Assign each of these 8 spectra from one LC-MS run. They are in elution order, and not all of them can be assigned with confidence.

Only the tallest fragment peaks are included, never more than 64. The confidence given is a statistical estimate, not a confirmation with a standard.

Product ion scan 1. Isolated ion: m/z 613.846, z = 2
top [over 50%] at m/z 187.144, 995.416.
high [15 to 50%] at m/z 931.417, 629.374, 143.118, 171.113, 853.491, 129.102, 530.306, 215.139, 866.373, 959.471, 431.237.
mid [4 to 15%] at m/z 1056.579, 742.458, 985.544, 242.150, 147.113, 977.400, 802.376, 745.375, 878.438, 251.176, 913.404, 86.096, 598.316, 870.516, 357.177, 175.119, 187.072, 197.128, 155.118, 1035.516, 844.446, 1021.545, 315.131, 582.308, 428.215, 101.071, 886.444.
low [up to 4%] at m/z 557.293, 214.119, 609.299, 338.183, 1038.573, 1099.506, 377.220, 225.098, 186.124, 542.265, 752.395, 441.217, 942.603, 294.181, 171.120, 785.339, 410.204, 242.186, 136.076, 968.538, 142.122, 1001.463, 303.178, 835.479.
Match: AVADQIVVGAGAR [favoured]
Measured neutral mass: 1225.677 Da
Labelled peaks:
86.096: imm. L/I
101.071: imm. Q
143.118: a2
171.113: b2
175.119: y1
242.150: b3
303.178: y3
315.131: internal ADQ
357.177: b4
428.215: internal ADQI
431.237: y5
530.306: y6
598.316: b6
629.374: y7
742.458: y8
870.516: y9
985.544: y10
1038.573: y11-H2O
1056.579: y11

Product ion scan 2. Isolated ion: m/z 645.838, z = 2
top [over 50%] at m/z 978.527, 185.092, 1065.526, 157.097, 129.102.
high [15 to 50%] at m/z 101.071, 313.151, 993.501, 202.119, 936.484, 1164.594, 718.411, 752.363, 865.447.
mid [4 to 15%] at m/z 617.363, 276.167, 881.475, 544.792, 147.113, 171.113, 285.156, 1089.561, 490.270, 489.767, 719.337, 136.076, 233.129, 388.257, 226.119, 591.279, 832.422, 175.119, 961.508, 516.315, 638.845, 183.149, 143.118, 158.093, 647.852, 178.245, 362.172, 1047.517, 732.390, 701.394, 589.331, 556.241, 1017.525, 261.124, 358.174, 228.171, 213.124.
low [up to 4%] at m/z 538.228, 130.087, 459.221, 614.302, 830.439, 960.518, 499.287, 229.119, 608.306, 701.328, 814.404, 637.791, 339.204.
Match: (+26)-SAQPYTTQQIK [probable]
Measured neutral mass: 1289.661 Da
Labelled peaks:
101.071: imm. Q
129.102: y1-H2O
130.087: y1-NH3
136.076: imm. Y
147.113: y1
157.097: a2
185.092: b2
226.119: internal QP
233.129: internal PY-CO
261.124: internal PY
285.156: a3
313.151: b3
358.174: internal TQQ
362.172: internal PYT
388.257: y3
459.221: internal TTQQ
489.767: y8^2+
490.270: y8^2+ isotope
499.287: y4-NH3
516.315: y4
544.792: y9-H2O^2+
556.241: b5-NH3
591.279: internal PYTTQ
617.363: y5
718.411: y6
719.337: internal PYTTQQ
881.475: y7
960.518: y8-H2O
961.508: y8-NH3
978.527: y8
1089.561: y9-NH3

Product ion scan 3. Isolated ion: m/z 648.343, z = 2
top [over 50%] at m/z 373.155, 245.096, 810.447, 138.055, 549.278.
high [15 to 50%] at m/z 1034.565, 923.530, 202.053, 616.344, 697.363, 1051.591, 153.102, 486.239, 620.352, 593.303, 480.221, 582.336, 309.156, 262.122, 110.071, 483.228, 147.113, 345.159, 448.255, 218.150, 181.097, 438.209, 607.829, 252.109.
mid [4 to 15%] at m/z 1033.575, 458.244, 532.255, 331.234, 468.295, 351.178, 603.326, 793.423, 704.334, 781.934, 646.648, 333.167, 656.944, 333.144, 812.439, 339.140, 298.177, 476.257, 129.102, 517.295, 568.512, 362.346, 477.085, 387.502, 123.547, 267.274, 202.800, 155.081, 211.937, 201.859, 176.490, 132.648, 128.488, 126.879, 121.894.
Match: (ac)-AMQIIDNHLAK [favoured]
Measured neutral mass: 1294.671 Da
Labelled peaks:
110.071: imm. H
129.102: y1-H2O
147.113: y1
218.150: y2
245.096: b2
252.109: internal NH
331.234: y3
345.159: a3
373.155: b3
458.244: a4
468.295: y4
480.221: internal IDNH
483.228: b8^2+
486.239: b4
517.295: y9-H2O^2+
582.336: y5
697.363: y6
793.423: y7-NH3
810.447: y7
923.530: y8
1033.575: y9-H2O
1034.565: y9-NH3
1051.591: y9

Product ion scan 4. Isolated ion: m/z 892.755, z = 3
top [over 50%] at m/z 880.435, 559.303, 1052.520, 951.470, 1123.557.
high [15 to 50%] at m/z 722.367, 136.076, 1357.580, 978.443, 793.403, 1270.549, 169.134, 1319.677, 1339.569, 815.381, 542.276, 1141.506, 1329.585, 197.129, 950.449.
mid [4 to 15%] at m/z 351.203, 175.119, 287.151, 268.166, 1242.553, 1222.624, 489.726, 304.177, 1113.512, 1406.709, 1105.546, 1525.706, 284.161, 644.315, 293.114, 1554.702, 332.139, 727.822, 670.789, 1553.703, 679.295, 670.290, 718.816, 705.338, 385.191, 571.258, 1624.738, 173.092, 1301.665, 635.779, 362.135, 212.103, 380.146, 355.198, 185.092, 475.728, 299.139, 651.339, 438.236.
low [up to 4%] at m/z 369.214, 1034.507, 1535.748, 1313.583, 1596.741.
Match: unassigned
Measured neutral mass: 2675.243 Da

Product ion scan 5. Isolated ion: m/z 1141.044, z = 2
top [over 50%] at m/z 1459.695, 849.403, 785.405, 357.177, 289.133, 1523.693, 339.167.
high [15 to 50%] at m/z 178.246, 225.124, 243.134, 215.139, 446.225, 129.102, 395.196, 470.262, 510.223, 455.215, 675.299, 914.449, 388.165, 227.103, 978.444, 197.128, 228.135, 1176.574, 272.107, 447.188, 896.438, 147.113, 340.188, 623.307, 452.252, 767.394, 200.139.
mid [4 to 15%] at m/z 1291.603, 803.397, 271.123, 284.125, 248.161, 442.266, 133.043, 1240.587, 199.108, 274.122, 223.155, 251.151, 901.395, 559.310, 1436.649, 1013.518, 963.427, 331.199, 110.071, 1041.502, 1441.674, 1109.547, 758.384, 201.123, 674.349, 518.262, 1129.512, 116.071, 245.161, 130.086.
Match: (fo)-TINLC(cam)KPADYVEPEIDM(ox)TK [favoured]; or T(fo)INLC(cam)KPADYVEPEIDM(ox)TK [outside chance]
Localization is not certain.
Measured neutral mass: 2280.073 Da
Labelled peaks for the first candidate:
129.102: y1-H2O
130.086: y1-NH3
133.043: imm. C(cam)
147.113: y1
215.139: a2
225.124: b2-H2O
243.134: b2
248.161: y2
284.125: internal PAD
331.199: y3-CH4SO
339.167: b3-H2O
340.188: internal PEI
357.177: b3
388.165: internal NLC(cam)
395.196: y3
442.266: a4
446.225: y4-CH4SO
447.188: internal PADY
452.252: b4-H2O
455.215: internal VEPE
470.262: b4
510.223: y4
559.310: y5-CH4SO
623.307: y5
675.299: internal PADYVE
758.384: b6
785.405: y7-CH4SO
849.403: y7
914.449: y8-CH4SO
978.444: y8
1013.518: y9-CH4SO
1041.502: b9
1176.574: y10-CH4SO
1240.587: y10
1291.603: y11-CH4SO
1459.695: y13-CH4SO
1523.693: y13

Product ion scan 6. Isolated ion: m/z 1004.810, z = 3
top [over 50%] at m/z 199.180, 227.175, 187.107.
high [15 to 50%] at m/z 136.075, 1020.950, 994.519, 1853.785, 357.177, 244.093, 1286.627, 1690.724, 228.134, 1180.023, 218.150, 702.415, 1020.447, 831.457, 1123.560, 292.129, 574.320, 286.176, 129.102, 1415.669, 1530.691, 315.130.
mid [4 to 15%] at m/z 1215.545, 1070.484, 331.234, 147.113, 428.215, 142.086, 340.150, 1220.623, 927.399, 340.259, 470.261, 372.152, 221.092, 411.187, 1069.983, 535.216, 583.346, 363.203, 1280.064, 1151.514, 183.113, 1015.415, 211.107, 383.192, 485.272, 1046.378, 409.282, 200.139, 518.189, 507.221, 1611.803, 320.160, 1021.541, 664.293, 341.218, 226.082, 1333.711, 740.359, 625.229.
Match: LLLNEAGYVK(cm)YC(cam)DEYEYEKNEIAK [favoured]
Measured neutral mass: 3011.408 Da
Labelled peaks:
129.102: y1-H2O
136.075: imm. Y
147.113: y1
199.180: a2
200.139: y2-H2O
218.150: y2
221.092: internal GY
226.082: internal NE-H2O
227.175: b2
228.134: internal LN
244.093: internal NE
286.176: internal VK(cm)
292.129: internal AGY
315.130: internal NEA
320.160: internal GYV
331.234: y3
340.259: b3
341.218: internal LLN
357.177: internal LNE
372.152: internal NEAG
428.215: internal LNEA
470.261: internal LLNE
485.272: internal KNEI
574.320: y5
583.346: b5
625.229: internal K(cm)YC(cam)D
702.415: y6
831.457: y7
927.399: y14^2+
994.519: y8
1020.447: y15^2+
1020.950: y15^2+ isotope
1069.983: y16^2+
1070.484: y16^2+ isotope
1123.560: y9
1151.514: y17^2+
1180.023: y18^2+
1215.545: y19^2+
1280.064: y20^2+
1286.627: y10
1415.669: y11
1530.691: y12
1690.724: y13
1853.785: y14

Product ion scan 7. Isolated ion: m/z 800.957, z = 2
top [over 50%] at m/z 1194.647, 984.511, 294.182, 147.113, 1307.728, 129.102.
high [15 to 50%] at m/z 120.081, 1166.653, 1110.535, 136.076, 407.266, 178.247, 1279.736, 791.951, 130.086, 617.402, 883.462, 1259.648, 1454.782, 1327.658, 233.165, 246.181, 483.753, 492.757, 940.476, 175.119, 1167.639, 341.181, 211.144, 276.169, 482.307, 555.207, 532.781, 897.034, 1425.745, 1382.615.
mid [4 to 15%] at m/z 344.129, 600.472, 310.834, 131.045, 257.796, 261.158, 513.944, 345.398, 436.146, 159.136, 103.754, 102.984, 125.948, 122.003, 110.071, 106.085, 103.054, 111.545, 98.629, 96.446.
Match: unidentified
Measured neutral mass: 1599.899 Da

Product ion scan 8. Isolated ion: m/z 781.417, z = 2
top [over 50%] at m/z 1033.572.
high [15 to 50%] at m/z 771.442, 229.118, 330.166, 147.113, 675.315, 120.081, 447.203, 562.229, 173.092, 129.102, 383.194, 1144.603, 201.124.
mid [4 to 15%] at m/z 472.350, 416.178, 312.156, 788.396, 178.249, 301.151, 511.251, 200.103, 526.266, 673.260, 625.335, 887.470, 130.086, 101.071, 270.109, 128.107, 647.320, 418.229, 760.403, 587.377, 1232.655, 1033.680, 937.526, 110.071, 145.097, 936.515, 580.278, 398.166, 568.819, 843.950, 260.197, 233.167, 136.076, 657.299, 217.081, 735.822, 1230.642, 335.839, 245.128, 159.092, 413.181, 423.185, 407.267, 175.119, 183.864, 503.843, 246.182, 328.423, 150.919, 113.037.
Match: IDTAQPFW(ox)DLLVK [favoured]
Measured neutral mass: 1560.819 Da
Labelled peaks:
101.071: imm. Q
120.081: imm. F
129.102: y1-H2O
130.086: y1-NH3
145.097: internal TA-CO
147.113: y1
159.092: imm. W
173.092: internal TA
200.103: internal AQ
201.124: a2
217.081: internal DT
229.118: b2
245.128: internal PF
246.182: y2
301.151: internal TAQ
312.156: b3-H2O
330.166: b3
383.194: b4-H2O
416.178: internal DTAQ
447.203: internal PFW(ox)
472.350: y4
511.251: b5-H2O
562.229: internal PFW(ox)D
587.377: y5
675.315: internal PFW(ox)DL
771.442: y6-H2O
788.396: internal PFW(ox)DLL
936.515: y7
937.526: y7 isotope
1033.572: y8
1144.603: y9-NH3

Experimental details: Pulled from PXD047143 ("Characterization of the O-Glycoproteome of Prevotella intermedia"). The sample is from Prevotella intermedia ATCC 25611 = DSM 20706. Conditions of this sample: strain: ATCC 25611. The proteins were cleaved with trypsin. Spectra were acquired on Orbitrap Fusion Lumos.